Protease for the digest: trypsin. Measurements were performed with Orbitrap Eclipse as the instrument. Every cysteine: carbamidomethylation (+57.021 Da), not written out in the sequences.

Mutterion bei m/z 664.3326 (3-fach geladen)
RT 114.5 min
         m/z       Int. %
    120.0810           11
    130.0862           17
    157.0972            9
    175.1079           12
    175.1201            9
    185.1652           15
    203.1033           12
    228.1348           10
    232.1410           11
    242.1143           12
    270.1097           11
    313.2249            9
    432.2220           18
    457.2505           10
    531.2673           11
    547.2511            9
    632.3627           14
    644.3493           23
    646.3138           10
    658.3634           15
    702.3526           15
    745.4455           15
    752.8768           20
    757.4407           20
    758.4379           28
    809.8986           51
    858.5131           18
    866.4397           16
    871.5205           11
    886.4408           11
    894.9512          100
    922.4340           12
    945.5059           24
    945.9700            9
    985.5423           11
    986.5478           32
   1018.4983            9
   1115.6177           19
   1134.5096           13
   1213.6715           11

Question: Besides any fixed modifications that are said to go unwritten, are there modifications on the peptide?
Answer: Negative.

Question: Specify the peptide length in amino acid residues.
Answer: 18 residues long.

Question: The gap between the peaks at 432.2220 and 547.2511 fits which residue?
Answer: The step is 115.0291; aspartate (D) has residue mass 115.0269 and matches it.

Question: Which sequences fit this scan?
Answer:
1. TTGLNTLRPDFEVDAEGR, 0.99

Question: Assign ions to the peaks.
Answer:
y1	175.1201
y2	232.1410
y4	432.2220
y5	547.2511
y6	646.3138
y8	922.4340
y10	1134.5096
y12²⁺	702.3526
y13²⁺	752.8768
y14²⁺	809.8986
y15²⁺	866.4397
y16²⁺	894.9512
b2	203.1033
y16-NH3²⁺	886.4408
b3-H2O	242.1143
a2	175.1079
int. LN	228.1348
F immonium	120.0810

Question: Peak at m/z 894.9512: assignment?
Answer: For m/z 894.9512, the assignment is y16²⁺: the last 16 residues (GLNTLRPDFEVDAEGR), charge 2+.

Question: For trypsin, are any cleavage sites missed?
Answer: There are none.

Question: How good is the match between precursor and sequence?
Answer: Compared with the calculated m/z (664.3325), the error amounts to +0.2 ppm.

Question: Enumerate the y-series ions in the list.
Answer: y1, y2, y4, y5, y6, y8, y10, y12, y13, y14, y15 and y16.